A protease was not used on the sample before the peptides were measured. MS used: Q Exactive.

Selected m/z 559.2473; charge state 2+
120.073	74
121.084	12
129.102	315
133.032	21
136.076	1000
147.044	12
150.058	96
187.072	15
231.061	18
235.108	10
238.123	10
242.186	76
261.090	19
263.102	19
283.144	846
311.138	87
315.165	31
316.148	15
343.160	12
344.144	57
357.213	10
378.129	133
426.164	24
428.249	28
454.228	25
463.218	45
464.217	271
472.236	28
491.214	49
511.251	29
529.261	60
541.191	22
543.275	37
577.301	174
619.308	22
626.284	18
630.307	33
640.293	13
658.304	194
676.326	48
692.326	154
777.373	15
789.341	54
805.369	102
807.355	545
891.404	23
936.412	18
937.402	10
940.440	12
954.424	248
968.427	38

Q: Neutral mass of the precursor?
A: Take the m/z, subtract 1.00728, multiply what remains by 2, and you get 1116.480 Da.

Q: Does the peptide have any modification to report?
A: None to report.

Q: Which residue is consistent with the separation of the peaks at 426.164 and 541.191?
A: The distance between the peaks is 115.027, which fits the residue mass of aspartate (D), 115.027.

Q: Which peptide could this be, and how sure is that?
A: {"YFDDLKGEM": "very high"}

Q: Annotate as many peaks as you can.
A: 150.058 = y1, 464.217 = y4, 577.301 = y5, 692.326 = y6, 807.355 = y7, 954.424 = y8, 311.138 = b2, 426.164 = b3, 541.191 = b4, 968.427 = b8, 261.090 = y2-H2O, 789.341 = y7-H2O, 936.412 = y8-H2O, 937.402 = y8-NH3, 283.144 = a2, 940.440 = a8, 187.072 = internal GE, 231.061 = internal DD, 235.108 = internal FD-CO, 242.186 = internal LK, 263.102 = internal FD, 315.165 = internal KGE, 344.144 = internal DDL, 357.213 = internal DLK, 378.129 = internal FDD, 428.249 = internal LKGE, 472.236 = internal DDLK, 491.214 = internal FDDL, 136.076 = immonium Y

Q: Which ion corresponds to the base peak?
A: The annotation at m/z 136.076 is immonium Y, which stands for the immonium ion of tyrosine.

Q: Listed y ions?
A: y1, y4, y5, y6, y7 and y8.

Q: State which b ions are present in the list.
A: b2, b3, b4 and b8.